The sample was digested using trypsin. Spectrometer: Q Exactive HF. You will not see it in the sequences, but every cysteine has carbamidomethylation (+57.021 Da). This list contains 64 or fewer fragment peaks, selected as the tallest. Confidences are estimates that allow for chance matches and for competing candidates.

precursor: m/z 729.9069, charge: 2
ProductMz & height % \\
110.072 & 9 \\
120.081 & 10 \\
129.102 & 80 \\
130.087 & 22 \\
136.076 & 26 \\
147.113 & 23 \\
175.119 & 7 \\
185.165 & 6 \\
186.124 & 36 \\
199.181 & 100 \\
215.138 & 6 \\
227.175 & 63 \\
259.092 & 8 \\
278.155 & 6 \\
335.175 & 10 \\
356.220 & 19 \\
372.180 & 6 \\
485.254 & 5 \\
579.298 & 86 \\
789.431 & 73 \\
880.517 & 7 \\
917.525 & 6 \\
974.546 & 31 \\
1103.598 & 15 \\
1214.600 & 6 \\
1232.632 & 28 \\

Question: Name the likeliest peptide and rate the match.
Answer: LLEEGKPIPFGMK (prob. 99%)

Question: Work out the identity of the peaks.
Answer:
ion	m/z
y_1	147.113
y_2	278.155
y_3	335.175
y_5	579.298
y_7	789.431
y_8	917.525
y_9	974.546
y_10	1103.598
y_11	1232.632
b_2	227.175
b_3	356.220
b_4	485.254
b_8	880.517
y_1-H2O	129.102
y_1-NH3	130.087
a_2	199.181
int GK	186.124
int EE	259.092
immonium F	120.081

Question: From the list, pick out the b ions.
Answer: b2, b3, b4 and b8.

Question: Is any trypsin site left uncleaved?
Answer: No.